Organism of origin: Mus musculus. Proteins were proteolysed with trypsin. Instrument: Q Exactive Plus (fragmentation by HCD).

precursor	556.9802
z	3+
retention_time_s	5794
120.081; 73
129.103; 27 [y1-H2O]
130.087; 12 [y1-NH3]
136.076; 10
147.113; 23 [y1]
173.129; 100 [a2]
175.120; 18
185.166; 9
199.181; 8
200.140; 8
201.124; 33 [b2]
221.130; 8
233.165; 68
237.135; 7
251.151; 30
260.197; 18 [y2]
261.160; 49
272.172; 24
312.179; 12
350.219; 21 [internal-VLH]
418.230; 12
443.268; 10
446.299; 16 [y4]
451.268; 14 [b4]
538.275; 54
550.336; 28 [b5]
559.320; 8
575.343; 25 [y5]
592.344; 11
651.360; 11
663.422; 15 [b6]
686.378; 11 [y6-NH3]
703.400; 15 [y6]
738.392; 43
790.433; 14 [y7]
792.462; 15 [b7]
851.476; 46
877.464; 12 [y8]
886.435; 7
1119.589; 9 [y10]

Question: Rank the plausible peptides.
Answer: TVLHVLESSQESVLK - confident, 99%

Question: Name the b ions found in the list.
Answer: b2, b4, b5, b6 and b7.

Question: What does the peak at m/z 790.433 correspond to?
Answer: m/z: 790.433 | Ion: y7 | Description: the last 7 residues (SQESVLK), charge 1+

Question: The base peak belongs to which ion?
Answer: Identity of m/z 173.129: a2 - the first 2 residues (TV), charge 1+, minus CO.

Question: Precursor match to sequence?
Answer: Compared with the calculated m/z (556.9771), the error amounts to +5.6 ppm.